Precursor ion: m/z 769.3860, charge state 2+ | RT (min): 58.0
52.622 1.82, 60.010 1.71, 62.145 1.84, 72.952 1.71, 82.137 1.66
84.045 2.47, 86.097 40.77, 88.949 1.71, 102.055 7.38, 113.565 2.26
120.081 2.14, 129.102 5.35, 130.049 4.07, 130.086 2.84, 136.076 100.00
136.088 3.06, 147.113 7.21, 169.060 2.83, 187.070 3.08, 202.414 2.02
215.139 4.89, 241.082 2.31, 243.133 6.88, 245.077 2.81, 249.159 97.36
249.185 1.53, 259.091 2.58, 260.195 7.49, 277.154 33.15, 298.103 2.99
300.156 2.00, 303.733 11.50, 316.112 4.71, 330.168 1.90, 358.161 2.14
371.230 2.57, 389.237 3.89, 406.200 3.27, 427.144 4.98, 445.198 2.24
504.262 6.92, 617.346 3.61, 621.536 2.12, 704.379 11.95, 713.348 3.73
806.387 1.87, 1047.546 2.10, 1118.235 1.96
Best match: YLEGEEISIDELK
Posterior probability: 0.99
Modifications: none
Calculated monoisotopic mass: 1536.7559 Da
Precursor error: +1.0 ppm
Bond coverage: 8 of 12
Protein: Elongation factor G (fusA, A0A3F3HA15)
Position in protein: 239-251
Protein's organism: Fructobacillus tropaeoli
Measured neutral mass: 1536.757 Da
Residues the ladder does not order: Y1-L2, G4-I7
Peak assignments:
52.622 1.82 unknown, 60.010 1.71 unknown, 62.145 1.84 unknown, 72.952 1.71 unknown, 82.137 1.66 unknown
84.045 2.47 imm. E-H2O, 86.097 40.77 imm. L/I, 88.949 1.71 unknown, 102.055 7.38 imm. E, 113.565 2.26 unknown
120.081 2.14 unknown, 129.102 5.35 y1-H2O+, 130.049 4.07 unknown, 130.086 2.84 y1-NH3+, 136.076 100.00 imm. Y
136.088 3.06 unknown, 147.113 7.21 y1+, 169.060 2.83 internal EG-H2O, 187.070 3.08 internal EG, 202.414 2.02 unknown
215.139 4.89 internal LE-CO, 241.082 2.31 internal EE-H2O, 243.133 6.88 internal LE, 245.077 2.81 internal DE, 249.159 97.36 a2+
249.185 1.53 unknown, 259.091 2.58 internal EE, 260.195 7.49 y2+, 277.154 33.15 b2+, 298.103 2.99 internal EGE-H2O
300.156 2.00 internal LEG, 303.733 11.50 unknown, 316.112 4.71 internal EGE, 330.168 1.90 unknown, 358.161 2.14 internal IDE
371.230 2.57 y3-H2O+, 389.237 3.89 y3+, 406.200 3.27 b3+, 427.144 4.98 unknown, 445.198 2.24 b4-H2O+
504.262 6.92 y4+, 617.346 3.61 y5+, 621.536 2.12 unknown, 704.379 11.95 y6+, 713.348 3.73 unknown
806.387 1.87 unknown, 1047.546 2.10 unknown, 1118.235 1.96 unknown

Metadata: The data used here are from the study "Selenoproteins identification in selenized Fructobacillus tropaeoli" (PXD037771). Sample organism: Fructobacillus tropaeoli. The sample: strain: CRL 2034; material: cell-free extract; medium: MRSf; time: 24 h growth; extract: size-exclusion chromatography selenium peak fraction, trypsin digest. Digest: trypsin. Fragmentation: HCD; instrument: Q Exactive HF.